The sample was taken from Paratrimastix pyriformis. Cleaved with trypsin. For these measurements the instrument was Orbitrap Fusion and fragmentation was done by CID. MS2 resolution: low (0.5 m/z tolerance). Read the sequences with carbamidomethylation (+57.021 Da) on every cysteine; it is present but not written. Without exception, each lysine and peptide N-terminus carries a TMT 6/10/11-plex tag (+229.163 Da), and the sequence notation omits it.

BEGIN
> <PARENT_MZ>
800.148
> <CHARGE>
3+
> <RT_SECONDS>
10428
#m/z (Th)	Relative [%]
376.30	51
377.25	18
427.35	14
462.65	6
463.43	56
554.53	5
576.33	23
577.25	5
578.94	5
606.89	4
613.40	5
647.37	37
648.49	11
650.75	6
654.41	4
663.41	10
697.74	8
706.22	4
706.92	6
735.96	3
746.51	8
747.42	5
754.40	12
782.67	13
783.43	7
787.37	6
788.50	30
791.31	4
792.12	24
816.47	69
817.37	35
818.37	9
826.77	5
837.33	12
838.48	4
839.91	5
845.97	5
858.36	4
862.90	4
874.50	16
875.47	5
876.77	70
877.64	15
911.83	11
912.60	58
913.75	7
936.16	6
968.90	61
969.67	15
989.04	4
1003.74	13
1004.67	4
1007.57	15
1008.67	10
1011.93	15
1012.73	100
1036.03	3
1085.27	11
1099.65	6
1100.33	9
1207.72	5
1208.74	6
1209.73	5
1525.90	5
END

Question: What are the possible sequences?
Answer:
1. LVNFIPWGPASIQVALSK (prob. 99%)

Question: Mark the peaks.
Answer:
376.30: y(1)
463.43: y(2)
576.33: y(3)
647.37: y(4)
746.51: y(5)
874.50: y(6)
792.12: y(13) 2+
816.47: b(5)
1099.65: b(7)
876.77: b(14) 2+
911.83: b(15) 2+
968.90: b(16) 2+
1011.93: b(17) 2+
788.50: a(5)
754.40: b(12)-H2O 2+ or b(12)-NH3 2+
377.25: y(1) isotope
577.25: y(3) isotope
648.49: y(4) isotope
747.42: y(5) isotope
817.37: b(5) isotope
875.47: y(6) isotope

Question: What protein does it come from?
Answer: Tubulin gamma chain (PAPYR_7514, A0ABQ8UFI4), residues 341 to 358.

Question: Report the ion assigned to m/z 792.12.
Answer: The ion at m/z 792.12 is y(13) 2+, corresponding to the last 13 residues (PWGPASIQVALSK), charge 2+.

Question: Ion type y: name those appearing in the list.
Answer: y1, y2, y3, y4, y5, y6 and y13.

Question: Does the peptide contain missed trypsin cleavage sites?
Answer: No site was missed.